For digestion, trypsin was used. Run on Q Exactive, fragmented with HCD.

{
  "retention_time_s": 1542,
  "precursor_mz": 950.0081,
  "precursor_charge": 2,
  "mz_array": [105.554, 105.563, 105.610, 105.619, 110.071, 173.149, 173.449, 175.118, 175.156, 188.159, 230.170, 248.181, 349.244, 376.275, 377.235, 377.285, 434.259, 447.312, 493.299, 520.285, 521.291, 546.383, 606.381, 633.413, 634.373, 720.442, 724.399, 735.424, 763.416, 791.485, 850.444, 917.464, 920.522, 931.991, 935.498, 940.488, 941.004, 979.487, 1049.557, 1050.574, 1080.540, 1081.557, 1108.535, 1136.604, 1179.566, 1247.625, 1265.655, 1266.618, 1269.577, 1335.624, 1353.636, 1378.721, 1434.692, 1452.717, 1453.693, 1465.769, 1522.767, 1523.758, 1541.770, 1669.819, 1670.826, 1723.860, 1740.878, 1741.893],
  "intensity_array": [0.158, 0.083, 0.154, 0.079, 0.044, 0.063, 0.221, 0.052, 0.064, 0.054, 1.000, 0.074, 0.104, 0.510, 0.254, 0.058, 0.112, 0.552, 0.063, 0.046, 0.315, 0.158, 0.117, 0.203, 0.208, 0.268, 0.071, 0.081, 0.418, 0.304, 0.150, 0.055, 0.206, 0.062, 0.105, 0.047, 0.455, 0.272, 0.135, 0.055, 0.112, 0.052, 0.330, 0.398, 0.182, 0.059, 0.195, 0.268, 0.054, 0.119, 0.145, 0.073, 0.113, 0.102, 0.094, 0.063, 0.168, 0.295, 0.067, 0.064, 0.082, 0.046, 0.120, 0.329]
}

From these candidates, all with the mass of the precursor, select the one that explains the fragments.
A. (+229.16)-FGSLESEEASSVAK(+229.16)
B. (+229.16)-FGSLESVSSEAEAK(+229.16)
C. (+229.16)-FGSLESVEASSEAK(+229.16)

A, i.e. (+229.16)-FGSLESEEASSVAK(+229.16).

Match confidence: firm, 99%
Peak labels: 230.170: intact tag | 349.244: a1 | 376.275: y1 | 377.235: b1 | 434.259: b2 | 447.312: y2 | 493.299: a3 | 521.291: b3 | 546.383: y3 | 606.381: a4 | 633.413: y4 | 634.373: b4 | 720.442: y5 | 735.424: a5 | 763.416: b5 | 791.485: y6 | 850.444: b6 | 920.522: y7 | 941.004: precursor-H2O²⁺ | 979.487: b7 | 1049.557: y8 | 1080.540: a8 | 1108.535: b8 | 1136.604: y9 | 1179.566: b9 | 1247.625: y10-H2O | 1265.655: y10 | 1266.618: b10 | 1335.624: b11-H2O | 1353.636: b11 | 1378.721: y11 | 1434.692: b12-H2O | 1452.717: b12 | 1465.769: y12 | 1522.767: y13 | 1523.758: b13